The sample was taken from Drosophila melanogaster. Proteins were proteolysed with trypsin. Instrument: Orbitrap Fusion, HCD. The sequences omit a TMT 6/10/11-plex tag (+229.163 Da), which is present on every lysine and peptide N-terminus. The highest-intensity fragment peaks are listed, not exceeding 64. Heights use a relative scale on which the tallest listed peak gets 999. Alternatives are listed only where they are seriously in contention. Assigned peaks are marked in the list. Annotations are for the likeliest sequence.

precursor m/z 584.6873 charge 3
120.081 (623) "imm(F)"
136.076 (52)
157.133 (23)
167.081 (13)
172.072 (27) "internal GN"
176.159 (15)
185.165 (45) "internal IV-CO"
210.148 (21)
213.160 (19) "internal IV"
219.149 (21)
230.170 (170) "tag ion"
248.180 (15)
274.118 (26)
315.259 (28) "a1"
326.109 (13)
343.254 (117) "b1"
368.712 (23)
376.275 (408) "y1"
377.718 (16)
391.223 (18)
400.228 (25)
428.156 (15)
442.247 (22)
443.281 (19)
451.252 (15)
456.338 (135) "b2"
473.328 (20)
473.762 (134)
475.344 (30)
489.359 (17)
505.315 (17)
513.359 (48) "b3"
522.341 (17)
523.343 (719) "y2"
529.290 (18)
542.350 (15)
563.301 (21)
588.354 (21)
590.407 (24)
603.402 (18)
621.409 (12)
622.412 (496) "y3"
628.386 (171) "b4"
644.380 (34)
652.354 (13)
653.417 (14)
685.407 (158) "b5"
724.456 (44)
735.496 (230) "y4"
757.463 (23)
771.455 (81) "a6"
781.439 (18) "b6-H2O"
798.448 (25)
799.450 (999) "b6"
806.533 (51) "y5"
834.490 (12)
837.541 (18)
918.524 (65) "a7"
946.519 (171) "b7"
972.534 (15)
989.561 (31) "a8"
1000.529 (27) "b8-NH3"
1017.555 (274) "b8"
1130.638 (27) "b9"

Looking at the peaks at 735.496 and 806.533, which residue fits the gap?
Peak-to-peak difference 71.037; matches alanine (A), residue mass 71.037.

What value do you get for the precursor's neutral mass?
Take the m/z, subtract 1.00728, multiply what remains by 3, and you get 1751.040 Da.

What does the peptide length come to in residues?
Length: 12 residues.

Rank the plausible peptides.
IIGDGNFAIVFK (very strong, 99%)

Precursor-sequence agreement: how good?
m/z (calc) = 584.6869; error = +0.8 ppm.